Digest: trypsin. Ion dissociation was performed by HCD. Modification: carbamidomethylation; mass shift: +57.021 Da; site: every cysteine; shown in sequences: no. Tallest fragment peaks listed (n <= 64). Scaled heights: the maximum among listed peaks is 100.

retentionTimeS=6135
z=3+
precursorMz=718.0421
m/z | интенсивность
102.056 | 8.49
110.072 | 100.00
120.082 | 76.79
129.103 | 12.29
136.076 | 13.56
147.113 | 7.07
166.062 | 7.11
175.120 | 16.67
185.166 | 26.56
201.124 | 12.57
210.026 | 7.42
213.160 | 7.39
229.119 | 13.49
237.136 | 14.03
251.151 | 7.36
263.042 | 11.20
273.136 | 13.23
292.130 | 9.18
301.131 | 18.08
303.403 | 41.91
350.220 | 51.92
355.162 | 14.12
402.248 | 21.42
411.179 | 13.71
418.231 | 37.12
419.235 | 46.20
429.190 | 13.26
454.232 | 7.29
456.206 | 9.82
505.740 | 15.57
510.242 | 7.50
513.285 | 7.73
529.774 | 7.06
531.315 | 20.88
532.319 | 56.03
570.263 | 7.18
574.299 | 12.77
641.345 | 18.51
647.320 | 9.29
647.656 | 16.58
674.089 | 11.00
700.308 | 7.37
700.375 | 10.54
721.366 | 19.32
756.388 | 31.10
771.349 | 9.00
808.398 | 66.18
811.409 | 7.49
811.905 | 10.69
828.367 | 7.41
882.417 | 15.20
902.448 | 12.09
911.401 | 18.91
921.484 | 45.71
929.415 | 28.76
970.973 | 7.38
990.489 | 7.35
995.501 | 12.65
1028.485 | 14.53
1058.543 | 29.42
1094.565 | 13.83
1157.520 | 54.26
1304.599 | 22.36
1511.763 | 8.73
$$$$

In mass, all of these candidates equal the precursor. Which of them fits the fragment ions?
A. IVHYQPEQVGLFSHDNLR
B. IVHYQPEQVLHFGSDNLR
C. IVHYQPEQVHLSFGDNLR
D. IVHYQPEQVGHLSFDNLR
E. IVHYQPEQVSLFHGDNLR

C
The number of matched b and y ions is 12 for A, 13 for B, 16 for C, 12 for D and 14 for E.

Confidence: 0.99
Fragment matches: 102.056 immonium E | 110.072 immonium H | 120.082 immonium F | 136.076 immonium Y | 175.120 y1 | 185.166 a2 | 201.124 internal-LS | 213.160 b2 | 237.136 internal-VH | 251.151 internal-HL | 273.136 internal-HY-CO | 292.130 internal-YQ | 301.131 internal-HY | 350.220 b3 | 355.162 internal-QPE | 402.248 y3 | 429.190 internal-HYQ | 454.232 internal-PEQV | 513.285 b4 | 529.774 y9 2+ | 574.299 y5 | 641.345 b5 | 647.320 y16 3+ | 647.656 y16 3+ iso1 | 721.366 y6 | 756.388 y13 2+ | 808.398 y7 | 811.409 y14-H2O 2+ | 811.905 y14-NH3 2+ | 921.484 y8 | 995.501 b8 | 1058.543 y9 | 1094.565 b9 | 1511.763 y13